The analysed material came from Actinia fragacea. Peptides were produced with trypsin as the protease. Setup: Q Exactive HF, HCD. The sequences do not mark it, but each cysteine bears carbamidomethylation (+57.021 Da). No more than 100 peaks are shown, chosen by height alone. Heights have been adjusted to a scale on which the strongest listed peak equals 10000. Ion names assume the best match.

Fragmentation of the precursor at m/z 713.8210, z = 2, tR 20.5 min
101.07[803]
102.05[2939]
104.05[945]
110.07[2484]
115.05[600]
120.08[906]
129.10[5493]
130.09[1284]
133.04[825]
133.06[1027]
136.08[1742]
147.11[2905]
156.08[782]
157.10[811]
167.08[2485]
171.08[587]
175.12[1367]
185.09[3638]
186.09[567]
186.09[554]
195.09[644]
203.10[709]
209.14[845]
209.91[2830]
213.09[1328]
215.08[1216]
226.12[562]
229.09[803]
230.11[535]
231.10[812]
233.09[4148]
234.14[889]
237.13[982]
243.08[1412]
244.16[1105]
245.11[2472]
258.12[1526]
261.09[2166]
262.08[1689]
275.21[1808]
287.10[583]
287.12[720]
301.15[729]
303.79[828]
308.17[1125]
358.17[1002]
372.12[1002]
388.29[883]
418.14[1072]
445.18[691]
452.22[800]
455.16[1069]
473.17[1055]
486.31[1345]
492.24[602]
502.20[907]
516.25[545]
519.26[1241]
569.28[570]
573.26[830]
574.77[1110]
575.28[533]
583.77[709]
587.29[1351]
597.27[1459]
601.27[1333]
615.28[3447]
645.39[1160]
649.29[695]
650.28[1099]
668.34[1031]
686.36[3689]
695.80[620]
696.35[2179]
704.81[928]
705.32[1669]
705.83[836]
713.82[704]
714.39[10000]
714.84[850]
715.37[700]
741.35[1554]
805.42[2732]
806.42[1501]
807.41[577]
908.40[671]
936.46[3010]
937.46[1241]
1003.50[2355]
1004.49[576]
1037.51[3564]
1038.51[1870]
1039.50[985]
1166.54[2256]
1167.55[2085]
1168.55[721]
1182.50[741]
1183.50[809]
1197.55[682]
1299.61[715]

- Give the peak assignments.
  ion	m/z
y1 +K	147.11
y2 +K	275.21
y3 +L	388.29
y5 +EQ	645.39
y6 +C	805.42
y7 +M	936.46
y8 +T	1037.51
y8^2+	519.26
y9 +E	1166.54
y9^2+	583.77
y10^2+ +M	649.29
b2 +EM	261.09
y1-18	129.10
y1-17	130.09
y9-18^2+	574.77
b2-18	243.08
b3-18	372.12
b4-18	473.17
a1	102.05
a2	233.09
prec-18^2+	704.81
prec^2+	713.82
internal-CEQ	418.14
Imm-Q	101.07
Imm-M	104.05
Imm-C(cam)	133.04
y9-18^2+ 13C	575.28
y6 13C	806.42
y7 13C	937.46
y8 13C	1038.51
y9 13C	1167.55

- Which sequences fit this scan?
  EMETMCEQLKK, probability 99%

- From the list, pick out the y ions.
  y1, y2, y3, y5, y6, y7, y8, y9 and y10.

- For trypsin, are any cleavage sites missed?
  Cleavage was missed after K10, for a total of 1.

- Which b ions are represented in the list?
  b2.

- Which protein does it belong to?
  ATP synthase subunit d, mitochondrial (LOC116302693, A0A6P8ILQ7, Actinia tenebrosa), residues 96 to 106.